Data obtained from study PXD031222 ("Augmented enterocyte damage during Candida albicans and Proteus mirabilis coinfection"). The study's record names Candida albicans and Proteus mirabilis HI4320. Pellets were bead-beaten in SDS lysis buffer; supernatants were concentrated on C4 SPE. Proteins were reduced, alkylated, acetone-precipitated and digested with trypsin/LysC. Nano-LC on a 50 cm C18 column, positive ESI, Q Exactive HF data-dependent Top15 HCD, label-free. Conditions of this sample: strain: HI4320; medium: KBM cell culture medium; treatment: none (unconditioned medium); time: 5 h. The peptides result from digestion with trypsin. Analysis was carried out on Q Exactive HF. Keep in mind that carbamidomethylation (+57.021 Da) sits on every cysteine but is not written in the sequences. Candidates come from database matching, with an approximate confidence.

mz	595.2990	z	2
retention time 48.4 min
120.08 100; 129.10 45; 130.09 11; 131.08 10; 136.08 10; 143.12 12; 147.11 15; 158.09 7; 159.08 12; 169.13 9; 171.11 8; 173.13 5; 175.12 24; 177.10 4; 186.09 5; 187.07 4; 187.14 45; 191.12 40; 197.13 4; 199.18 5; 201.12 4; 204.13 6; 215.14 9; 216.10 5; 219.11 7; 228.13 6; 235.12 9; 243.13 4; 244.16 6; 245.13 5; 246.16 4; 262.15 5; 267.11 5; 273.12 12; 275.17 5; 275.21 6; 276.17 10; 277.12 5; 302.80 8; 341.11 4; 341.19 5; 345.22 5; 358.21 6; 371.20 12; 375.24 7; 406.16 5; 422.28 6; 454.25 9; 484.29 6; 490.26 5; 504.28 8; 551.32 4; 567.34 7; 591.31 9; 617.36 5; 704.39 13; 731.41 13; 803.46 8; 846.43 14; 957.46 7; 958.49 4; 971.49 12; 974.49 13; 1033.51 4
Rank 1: AFGSFEEFKK
Probability: 99%
Calculated monoisotopic mass: 1188.5815 Da
Precursor error: +1.6 ppm
Bonds covered: 5 of 9
Protein: Superoxide dismutase (sodB, B4EWM7)
Protein positions: 100-109
Precursor neutral mass: 1188.583 Da
Stretches of unproven order: A1-F2, G3-E6
Fragment assignments: 147.11 [y_1+]; 275.21 [y_2+]; 422.28 [y_3+]; 551.32 [y_4+]; 971.49 [y_8+]; 219.11 [b_2+]; 129.10 [y_1-H2O+]; 130.09 [y_1-NH3+]; 191.12 [a_2+]; 406.16 [FEE internal]; 120.08 [immonium F]